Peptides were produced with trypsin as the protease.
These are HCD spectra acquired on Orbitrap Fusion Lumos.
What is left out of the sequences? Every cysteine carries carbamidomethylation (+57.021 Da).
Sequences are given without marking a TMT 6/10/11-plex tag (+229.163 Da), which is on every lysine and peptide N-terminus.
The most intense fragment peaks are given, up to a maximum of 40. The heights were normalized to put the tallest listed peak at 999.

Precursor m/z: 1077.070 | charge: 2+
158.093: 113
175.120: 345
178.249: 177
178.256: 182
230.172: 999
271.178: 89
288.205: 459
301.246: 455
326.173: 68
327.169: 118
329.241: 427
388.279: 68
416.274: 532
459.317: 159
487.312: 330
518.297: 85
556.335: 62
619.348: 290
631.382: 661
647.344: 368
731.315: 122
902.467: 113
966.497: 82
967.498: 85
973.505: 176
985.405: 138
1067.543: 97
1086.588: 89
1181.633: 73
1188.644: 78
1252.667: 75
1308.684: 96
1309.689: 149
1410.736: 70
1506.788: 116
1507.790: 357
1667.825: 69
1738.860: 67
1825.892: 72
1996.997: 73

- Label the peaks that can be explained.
  175.120,y1 +R
288.205,y2 +L
518.297,y4 +TE
631.382,y5 +I
966.497,y8 +YGD
1067.543,y9 +T
1308.684,y12 +GAL
1506.788,y14 +PT
329.241,b1 +V
416.274,b2 +S
487.312,b3 +A
647.344,b4 +C
902.467,b7 +PTG
973.505,b8 +A
1086.588,b9 +L
158.093,y1-NH3
271.178,y2-NH3
301.246,a1
388.279,a2
459.317,a3
619.348,a4
327.169,int PTGA
230.172,cleaved tag
967.498,y8 isotope
1309.689,y12 isotope

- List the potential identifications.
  {"VSACPTGALTYGDITELR": "99%"}